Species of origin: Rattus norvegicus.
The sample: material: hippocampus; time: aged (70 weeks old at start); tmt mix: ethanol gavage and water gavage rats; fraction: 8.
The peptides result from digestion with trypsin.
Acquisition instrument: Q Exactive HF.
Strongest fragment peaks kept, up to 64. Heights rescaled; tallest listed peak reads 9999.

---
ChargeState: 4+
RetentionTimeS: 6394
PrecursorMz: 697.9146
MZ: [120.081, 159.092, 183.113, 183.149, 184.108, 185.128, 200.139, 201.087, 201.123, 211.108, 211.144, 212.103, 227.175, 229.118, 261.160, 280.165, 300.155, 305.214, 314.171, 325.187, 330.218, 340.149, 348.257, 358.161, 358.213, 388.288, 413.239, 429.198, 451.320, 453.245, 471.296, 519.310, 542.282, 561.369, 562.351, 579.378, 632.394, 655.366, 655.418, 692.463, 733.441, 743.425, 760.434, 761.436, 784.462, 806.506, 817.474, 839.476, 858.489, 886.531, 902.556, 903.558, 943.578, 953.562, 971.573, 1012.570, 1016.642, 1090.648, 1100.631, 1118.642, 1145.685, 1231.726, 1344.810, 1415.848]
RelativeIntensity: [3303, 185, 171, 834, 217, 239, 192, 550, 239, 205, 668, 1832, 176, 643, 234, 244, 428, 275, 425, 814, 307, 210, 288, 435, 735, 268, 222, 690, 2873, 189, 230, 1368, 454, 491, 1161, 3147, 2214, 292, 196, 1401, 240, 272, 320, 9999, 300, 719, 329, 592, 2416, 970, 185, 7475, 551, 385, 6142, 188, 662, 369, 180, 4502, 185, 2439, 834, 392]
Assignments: immonium F (120.081); int(PL-CO) (183.149); int(PN-CO) (184.108); int(LA) (185.128); int(AE) (201.087); int(EV-CO) (201.123); int(EV-H2O) (211.108); int(PL) (211.144); int(PN) (212.103); int(LL) (227.175); int(EV) (229.118); int(LF) (261.160); int(AEV) (300.155); tag ion (305.214); int(LAE) (314.171); int(IPN) (325.187); int(EVE-H2O) (340.149); int(EVE) (358.161); int(PLF) (358.213); int(LAEV) (413.239); int(AEVE) (429.198); y(1) (451.320); int(PNIQ) (453.245); int(PLFL) (471.296); b(2) (519.310); y(2)-H2O (561.369); y(2)-NH3 (562.351); y(2) (579.378); b(3) (632.394); int(PLFLLA) (655.418); y(3) (692.463); a(4) (733.441); b(4)-H2O (743.425); b(4) (761.436); y(4) (806.506); b(5) (858.489); y(5)-NH3 (886.531); y(5) (903.558); a(6) (943.578); b(6)-H2O (953.562); b(6) (971.573); y(6) (1016.642); a(7) (1090.648); b(7)-H2O (1100.631); b(7) (1118.642); y(7) (1145.685); b(8) (1231.726); b(9) (1344.810); b(10) (1415.848)
Peptide candidates:
1. (tmtpro)-DVIEPLFLLAEVEIPNIQK(tmtpro) (prob. 0.99)
Modifications: a TMTpro tag on the N-terminus and a TMTpro tag on K19
Calculated monoisotopic mass: 2787.6283 Da
Explained intensity: 94%
Backbone bonds with an ion: 16 of 18
Precursor neutral mass: 2787.629 Da
Order not shown by the fragments: D1-V2, E11-V12